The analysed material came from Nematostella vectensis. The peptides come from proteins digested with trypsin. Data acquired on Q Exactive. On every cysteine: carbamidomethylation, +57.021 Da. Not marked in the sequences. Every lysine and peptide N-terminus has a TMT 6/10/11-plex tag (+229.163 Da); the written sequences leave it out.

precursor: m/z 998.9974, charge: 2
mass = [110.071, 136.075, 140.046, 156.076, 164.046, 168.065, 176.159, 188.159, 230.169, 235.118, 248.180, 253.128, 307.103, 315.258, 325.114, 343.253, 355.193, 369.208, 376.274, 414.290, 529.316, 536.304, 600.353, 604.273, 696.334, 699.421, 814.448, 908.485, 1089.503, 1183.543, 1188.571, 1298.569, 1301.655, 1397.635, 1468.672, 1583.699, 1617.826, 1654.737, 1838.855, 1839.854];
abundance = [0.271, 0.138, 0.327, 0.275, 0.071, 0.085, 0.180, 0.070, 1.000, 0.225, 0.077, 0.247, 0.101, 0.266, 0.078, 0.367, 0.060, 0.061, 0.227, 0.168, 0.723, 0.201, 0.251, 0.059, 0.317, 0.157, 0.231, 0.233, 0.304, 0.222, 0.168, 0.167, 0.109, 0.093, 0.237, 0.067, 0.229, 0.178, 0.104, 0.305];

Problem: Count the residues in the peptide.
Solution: Peptide length = 13 residues.

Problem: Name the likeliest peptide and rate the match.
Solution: IADAVDCDVLCCK
Confidence: confident, 99%

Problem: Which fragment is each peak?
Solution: 376.274 is y1 | 536.304 is y2 | 696.334 is y3 | 908.485 is y5 | 1183.543 is y7 | 1298.569 is y8 | 1397.635 is y9 | 1468.672 is y10 | 1583.699 is y11 | 1654.737 is y12 | 343.253 is b1 | 414.290 is b2 | 529.316 is b3 | 600.353 is b4 | 699.421 is b5 | 814.448 is b6 | 1089.503 is b8 | 1188.571 is b9 | 1301.655 is b10 | 315.258 is a1 | 230.169 is cleaved tag

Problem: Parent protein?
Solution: Uncharacterized protein (NEMVEDRAFT_v1g198603, A7RKX1), residues 86 to 98.